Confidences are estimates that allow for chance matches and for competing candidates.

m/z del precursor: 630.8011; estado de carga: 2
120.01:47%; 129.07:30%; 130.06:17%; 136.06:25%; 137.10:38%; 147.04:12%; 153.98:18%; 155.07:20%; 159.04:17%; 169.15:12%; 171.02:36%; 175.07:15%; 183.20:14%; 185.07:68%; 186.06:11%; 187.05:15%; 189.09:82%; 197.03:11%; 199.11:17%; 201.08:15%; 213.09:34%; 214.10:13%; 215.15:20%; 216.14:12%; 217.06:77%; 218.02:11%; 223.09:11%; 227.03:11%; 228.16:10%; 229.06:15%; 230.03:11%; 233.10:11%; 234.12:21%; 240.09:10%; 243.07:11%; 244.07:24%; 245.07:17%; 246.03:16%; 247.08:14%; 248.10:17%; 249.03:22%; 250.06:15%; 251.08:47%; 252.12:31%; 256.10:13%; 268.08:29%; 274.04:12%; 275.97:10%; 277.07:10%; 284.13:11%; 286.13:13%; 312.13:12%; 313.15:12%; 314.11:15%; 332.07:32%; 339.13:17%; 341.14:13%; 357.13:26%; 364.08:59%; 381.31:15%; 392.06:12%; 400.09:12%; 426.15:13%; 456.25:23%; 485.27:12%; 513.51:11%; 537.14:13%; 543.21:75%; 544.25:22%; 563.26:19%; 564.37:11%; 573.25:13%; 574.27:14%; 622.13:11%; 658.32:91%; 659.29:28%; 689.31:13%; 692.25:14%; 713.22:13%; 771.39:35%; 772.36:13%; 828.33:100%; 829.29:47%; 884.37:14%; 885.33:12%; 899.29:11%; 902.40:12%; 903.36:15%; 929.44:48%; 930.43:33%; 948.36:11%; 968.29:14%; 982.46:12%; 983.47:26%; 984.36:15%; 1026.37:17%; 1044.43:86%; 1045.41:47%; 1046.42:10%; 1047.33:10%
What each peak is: y1 +R[Label:13C(6)15N(4)] 185.07; y2 +T 286.13; y3 +A 357.13; y4 +V 456.25; y5 +S 543.21; y6 +D 658.32; y7 +L 771.39; y8 +G 828.33; y9 +T 929.44; y10 +D 1044.43; b2 +SE 217.06; b3 +D 332.07; y2-H2O 268.08; y3-H2O 339.13; b2-H2O 199.11; b3-H2O 314.11; a2 189.09; y5 13C 544.25; y6 13C 659.29; y7 13C 772.36; y8 13C 829.29; y9 13C 930.43; y10 13C 1045.41
Suggested sequence: SEDTGLDSVATR[Label:13C(6)15N(4)]
Assignment confidence: very strong, 99%
Alternative assignments: n/a
Formula: C43[13C]6H83N11[15N]4O23
Precursor error: +0.6 ppm
Matched intensity: 44%
Protein match: Ubiquitin carboxyl-terminal hydrolase 19 (USP19, O94966)
Residues: 434-445
Precursor neutral mass: 1259.588 Da
Stretches of unproven order: S1-E2

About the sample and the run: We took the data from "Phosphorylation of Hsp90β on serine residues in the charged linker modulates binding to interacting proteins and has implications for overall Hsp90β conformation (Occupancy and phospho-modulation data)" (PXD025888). Source organism: Homo sapiens. For these measurements the instrument was Orbitrap Fusion. Fragment masses are of low resolution, good to about 0.5 m/z.